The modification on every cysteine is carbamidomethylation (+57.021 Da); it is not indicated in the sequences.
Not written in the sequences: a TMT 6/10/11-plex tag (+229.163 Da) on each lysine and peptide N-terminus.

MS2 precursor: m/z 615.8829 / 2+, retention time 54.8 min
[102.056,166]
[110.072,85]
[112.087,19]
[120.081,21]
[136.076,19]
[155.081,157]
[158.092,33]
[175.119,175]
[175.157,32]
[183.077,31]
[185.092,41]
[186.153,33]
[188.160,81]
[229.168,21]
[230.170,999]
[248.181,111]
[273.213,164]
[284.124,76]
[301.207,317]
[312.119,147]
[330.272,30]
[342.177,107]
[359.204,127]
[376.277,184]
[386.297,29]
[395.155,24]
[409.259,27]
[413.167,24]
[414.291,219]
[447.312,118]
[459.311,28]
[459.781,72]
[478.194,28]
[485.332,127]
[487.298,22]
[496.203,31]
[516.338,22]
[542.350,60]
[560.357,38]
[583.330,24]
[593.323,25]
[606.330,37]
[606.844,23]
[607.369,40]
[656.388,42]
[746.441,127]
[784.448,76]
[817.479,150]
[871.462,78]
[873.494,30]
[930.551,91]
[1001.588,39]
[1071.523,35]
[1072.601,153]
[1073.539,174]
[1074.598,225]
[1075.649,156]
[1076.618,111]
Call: ALAGNQAK
Confidence: firm
Modifications: only the fixed ones
Theoretical neutral mass: 1229.7498 Da
Intensity explained: 48%
Bonds covered: 7 of 7
Protein's organism: Felis catus
Neutral mass: 1229.751 Da
Residues the ladder does not order: none
Ion assignments: 230.17 -> whole tag, 301.21 -> b1, 414.29 -> b2, 376.28 -> y1, 273.21 -> a1, 817.48 -> y6, 485.33 -> b3, 746.44 -> y5, 447.31 -> y2, 930.55 -> y7, 784.45 -> b6, 542.35 -> b4, 656.39 -> b5, 607.37 -> parent-NH3 2+, 386.30 -> a2

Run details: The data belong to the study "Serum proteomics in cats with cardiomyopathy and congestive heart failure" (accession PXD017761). Biological source: Felis catus. Enzyme: trypsin. Tandem mass spectra were obtained on Q Exactive.